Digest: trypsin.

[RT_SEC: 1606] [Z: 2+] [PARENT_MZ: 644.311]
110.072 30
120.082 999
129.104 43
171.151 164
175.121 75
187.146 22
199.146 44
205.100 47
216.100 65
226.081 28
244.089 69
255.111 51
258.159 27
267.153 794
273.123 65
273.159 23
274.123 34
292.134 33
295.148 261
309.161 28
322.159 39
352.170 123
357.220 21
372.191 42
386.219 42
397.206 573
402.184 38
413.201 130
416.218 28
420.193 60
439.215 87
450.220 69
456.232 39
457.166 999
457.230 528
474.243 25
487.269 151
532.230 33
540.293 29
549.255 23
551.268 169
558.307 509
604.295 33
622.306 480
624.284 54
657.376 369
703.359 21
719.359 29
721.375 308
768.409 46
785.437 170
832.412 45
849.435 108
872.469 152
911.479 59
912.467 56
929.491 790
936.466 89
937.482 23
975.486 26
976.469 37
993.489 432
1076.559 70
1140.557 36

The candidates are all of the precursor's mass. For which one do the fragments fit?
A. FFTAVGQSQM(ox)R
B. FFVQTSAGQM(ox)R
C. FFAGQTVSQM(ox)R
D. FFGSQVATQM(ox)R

FFGSQVATQM(ox)R, choice D.

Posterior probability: 0.99
Fragment annotation:
120.082 imm(F)
267.153 a2
929.491 y9-CH4SO
558.307 y5-CH4SO
622.306 y5
993.489 y9
657.376 y6-CH4SO
721.375 y6
295.148 b2
785.437 y7-CH4SO
551.268 y4
872.469 y8-CH4SO
487.269 y4-CH4SO
352.170 b3
849.435 y7
936.466 y8
175.121 y1
1076.559 y10-CH4SO
450.220 y3
216.100 internal SQ
273.123 internal GSQ
420.193 internal FGSQ
255.111 internal GSQ-H2O
205.100 internal FG
832.412 y7-NH3
372.191 internal GSQV
386.219 y3-CH4SO
322.159 y2
976.469 y9-NH3
1140.557 y10
274.123 internal FGS-H2O
292.134 internal FGS
604.295 y5-H2O
719.359 b7-H2O
416.218 y7-H2O^2
258.159 y2-CH4SO
975.486 y9-H2O
549.255 b5-H2O
703.359 y6-H2O